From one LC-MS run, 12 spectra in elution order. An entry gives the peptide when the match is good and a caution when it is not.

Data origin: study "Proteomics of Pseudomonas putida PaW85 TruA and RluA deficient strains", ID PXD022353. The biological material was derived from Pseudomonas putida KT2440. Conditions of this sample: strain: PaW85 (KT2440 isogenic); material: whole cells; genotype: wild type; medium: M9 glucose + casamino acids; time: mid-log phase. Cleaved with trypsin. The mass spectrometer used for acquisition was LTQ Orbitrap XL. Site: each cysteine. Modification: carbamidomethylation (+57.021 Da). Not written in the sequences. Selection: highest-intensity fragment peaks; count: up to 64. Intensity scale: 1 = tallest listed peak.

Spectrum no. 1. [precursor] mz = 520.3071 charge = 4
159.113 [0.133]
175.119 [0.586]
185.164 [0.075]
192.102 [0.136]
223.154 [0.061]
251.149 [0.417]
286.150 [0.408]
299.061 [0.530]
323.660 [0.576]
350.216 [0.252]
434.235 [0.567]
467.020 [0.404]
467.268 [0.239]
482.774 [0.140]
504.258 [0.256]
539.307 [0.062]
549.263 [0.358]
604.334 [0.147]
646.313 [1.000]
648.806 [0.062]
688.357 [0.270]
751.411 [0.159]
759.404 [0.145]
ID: VLHLHGGLHLLKLPDGTTR as its M+1 isotope
Confidence: 90%
Assignments: {"646.313": "y6", "175.119": "y1", "323.660": "y6++", "434.235": "y4", "251.149": "int(LH)", "467.020": "y17++++", "549.263": "y5", "350.216": "b3", "467.268": "y17++++ isotope", "759.404": "y7", "482.774": "b9++", "185.164": "a2", "223.154": "int(LH-CO)"}

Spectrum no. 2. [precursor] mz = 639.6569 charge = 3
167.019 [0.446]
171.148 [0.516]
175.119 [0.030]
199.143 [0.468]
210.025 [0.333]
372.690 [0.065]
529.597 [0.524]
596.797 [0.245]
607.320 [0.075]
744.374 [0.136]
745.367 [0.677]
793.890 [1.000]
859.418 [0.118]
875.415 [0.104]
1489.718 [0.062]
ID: VVMPPASDESARELWTK as its M+1 isotope
Confidence: 40%
Lower-ranked matches: VVMPPSSDEAARELWTK as its M+1 isotope, 20%
More than one sequence is compatible with the scan.
Assignments (top candidate): {"793.890": "y14++", "745.367": "y13++", "529.597": "y14+++", "171.148": "a2", "199.143": "b2", "859.418": "y15++", "1489.718": "y13"}

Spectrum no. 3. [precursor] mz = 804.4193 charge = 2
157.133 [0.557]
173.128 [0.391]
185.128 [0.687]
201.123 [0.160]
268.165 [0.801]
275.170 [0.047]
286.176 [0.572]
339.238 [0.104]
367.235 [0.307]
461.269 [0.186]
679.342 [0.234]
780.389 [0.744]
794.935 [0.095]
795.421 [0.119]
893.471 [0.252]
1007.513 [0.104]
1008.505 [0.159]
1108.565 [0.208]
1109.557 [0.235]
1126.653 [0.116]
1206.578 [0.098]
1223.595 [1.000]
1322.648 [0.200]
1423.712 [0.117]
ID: ALTVN[+0.9840]TNITSMSVQK
Confidence: 50%
Lower-ranked matches: ALTVNTN[+0.9840]ITSMSVQK, 45%
Localization is not certain.
Assignments (top candidate): {"1223.595": "y11", "268.165": "b3-H2O", "780.389": "y7", "185.128": "b2", "286.176": "b3", "157.133": "a2", "173.128": "int(TV-CO)", "367.235": "b4-H2O", "893.471": "y8", "679.342": "y6", "1108.565": "y10", "1322.648": "y12", "461.269": "y4", "201.123": "int(TV)", "795.421": "parent-H2O++", "1423.712": "y13", "1007.513": "y9", "1206.578": "y11-NH3", "275.170": "y2"}

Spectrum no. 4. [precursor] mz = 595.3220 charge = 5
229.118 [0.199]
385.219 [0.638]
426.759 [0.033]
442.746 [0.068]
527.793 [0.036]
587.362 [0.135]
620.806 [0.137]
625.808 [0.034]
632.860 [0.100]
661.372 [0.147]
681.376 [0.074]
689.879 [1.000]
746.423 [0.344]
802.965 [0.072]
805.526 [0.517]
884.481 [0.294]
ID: VETATADALHCVVIIGGPLSDHKGINRK as its M+1 isotope
Confidence: 90%
Assignments: {"689.879": "y13++", "746.423": "y14++", "229.118": "b2", "661.372": "y12++", "587.362": "y5", "632.860": "y11++", "802.965": "y15++", "527.793": "y9++", "426.759": "y7++"}

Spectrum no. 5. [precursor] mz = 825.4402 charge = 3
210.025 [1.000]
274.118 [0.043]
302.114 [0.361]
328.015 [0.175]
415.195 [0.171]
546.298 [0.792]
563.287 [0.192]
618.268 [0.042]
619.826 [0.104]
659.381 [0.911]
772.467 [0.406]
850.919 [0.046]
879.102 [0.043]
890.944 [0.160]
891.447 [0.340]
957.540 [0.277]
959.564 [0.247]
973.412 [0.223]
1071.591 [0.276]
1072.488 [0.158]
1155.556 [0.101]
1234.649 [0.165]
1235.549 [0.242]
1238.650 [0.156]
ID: GKLFVEHGQEIYNGQIIGLNSR as its M+2 isotope
Confidence: 55%
Lower-ranked matches: GKLFIEHGQDIYNGQIIGLNSR as its M+2 isotope, 35%
More than one sequence is compatible with the scan.
Assignments (top candidate): {"659.381": "y6", "546.298": "y5", "772.467": "y7", "891.447": "y16-NH3++", "957.540": "y9", "1071.591": "y10", "563.287": "b10++", "1234.649": "y11", "1238.650": "b11", "619.826": "b11++", "850.919": "b15++"}

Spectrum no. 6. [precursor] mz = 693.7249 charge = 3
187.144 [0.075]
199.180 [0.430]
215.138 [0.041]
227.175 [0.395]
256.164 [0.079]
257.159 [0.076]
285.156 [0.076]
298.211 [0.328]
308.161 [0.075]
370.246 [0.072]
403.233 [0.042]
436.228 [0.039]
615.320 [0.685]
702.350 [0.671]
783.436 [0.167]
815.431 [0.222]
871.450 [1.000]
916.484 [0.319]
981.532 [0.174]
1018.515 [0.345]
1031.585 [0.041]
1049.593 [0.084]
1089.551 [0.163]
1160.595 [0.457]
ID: GAGVLPKPDLTITISPQASGR as its M+1 isotope
Confidence: 90%
Assignments: {"615.320": "y6", "702.350": "y7", "916.484": "y9", "815.431": "y8", "783.436": "y15-H2O++", "1049.593": "b11", "285.156": "b4", "257.159": "a4", "308.161": "y6++", "1031.585": "b11-H2O"}

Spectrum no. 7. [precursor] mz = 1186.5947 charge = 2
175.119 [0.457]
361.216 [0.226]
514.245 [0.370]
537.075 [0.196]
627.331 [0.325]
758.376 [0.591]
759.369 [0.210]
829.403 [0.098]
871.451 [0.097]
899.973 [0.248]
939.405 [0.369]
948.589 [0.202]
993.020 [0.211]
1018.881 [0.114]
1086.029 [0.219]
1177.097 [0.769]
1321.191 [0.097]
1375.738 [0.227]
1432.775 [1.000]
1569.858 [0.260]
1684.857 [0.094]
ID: LSGEGEAGTHGGPTGDLYVVISVR as its M+1 isotope
Confidence: 90%
Assignments: {"1432.775": "y14", "1177.097": "parent-H2O++", "175.119": "y1", "939.405": "b10", "1569.858": "y15", "899.973": "y18++", "1375.738": "y13", "361.216": "y3", "1086.029": "y22++", "993.020": "y20++", "948.589": "y8"}

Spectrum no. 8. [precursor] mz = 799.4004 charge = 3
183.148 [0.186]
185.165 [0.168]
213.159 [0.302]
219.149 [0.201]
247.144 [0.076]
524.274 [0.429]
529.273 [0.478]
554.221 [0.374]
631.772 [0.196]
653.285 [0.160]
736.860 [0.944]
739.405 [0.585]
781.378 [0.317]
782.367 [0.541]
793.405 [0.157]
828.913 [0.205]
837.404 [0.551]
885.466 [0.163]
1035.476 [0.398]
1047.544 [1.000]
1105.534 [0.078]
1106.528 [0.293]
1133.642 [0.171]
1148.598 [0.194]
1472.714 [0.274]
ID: FVEAGACGTAAVITPIGGIEYNGK as its M+1 isotope
Confidence: 60%
Assignments: {"1047.544": "y10", "837.404": "y8", "524.274": "y10++", "1035.476": "b11", "219.149": "a2", "1148.598": "y11", "793.405": "parent-NH3+++", "247.144": "b2"}

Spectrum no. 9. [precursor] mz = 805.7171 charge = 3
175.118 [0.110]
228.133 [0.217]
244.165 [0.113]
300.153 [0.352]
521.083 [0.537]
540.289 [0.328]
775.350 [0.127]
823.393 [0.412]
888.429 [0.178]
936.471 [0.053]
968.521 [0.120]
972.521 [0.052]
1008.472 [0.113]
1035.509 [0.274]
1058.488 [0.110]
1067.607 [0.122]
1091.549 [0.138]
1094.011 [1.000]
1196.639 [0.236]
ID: VQATSNWRDADSFLGEDLSFR as its M+1 isotope
Confidence: 90%
Assignments: {"1094.011": "y19++", "823.393": "y7", "300.153": "int(LGE)", "228.133": "b2", "175.118": "y1", "1058.488": "b9", "936.471": "y8"}

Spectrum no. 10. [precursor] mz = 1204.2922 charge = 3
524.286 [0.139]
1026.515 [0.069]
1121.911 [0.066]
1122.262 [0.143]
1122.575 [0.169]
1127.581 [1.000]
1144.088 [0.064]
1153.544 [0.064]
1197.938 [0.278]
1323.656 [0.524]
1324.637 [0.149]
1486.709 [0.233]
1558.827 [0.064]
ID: LDPLGLWQRPAPVDLSINHYGLTNADLDTTFR as its M+2 isotope
Confidence: 55%
Lower-ranked matches: LDPLGLWQRPAPVDLSIN[+0.9840]HYGLTNADLDTTFR as its M+1 isotope, 5%
Deamidation and a 13C precursor both add about 1 Da.
Assignments (top candidate): {"1127.581": "y30+++", "1323.656": "y12", "1197.938": "parent-NH3+++", "1486.709": "y13", "524.286": "y4", "1558.827": "b14", "1153.544": "y10"}

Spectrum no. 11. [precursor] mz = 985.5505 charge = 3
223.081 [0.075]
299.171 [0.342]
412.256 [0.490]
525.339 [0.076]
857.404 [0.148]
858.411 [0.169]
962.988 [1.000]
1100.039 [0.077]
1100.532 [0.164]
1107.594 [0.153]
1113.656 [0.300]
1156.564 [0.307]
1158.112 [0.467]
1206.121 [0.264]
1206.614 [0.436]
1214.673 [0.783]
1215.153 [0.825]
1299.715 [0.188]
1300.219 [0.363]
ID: IIQGILTDLQIDTSNLTPKPTSLITEK as its M+2 isotope
Confidence: 55%
Assignments: {"1214.673": "y22++", "412.256": "b4", "1158.112": "y21++", "1300.219": "y24++ isotope", "299.171": "int(IQG)", "1113.656": "y10", "1299.715": "y24++", "1107.594": "y20++", "525.339": "b5"}

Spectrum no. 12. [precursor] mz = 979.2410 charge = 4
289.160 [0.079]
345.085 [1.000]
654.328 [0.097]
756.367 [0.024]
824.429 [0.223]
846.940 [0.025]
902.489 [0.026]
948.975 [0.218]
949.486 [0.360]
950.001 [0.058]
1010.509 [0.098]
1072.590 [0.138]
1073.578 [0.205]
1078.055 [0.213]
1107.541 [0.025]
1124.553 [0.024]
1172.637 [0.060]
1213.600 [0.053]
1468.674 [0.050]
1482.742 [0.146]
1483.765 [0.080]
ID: ESGQGFKLDYLSGFTQGTVGFGVDVQALWGIHLDGGR as its M+2 isotope
Confidence: 55%
Assignments: {"824.429": "y8", "948.975": "y18++", "1010.509": "y9", "654.328": "y6", "289.160": "y3", "1213.600": "y34+++", "846.940": "y16++"}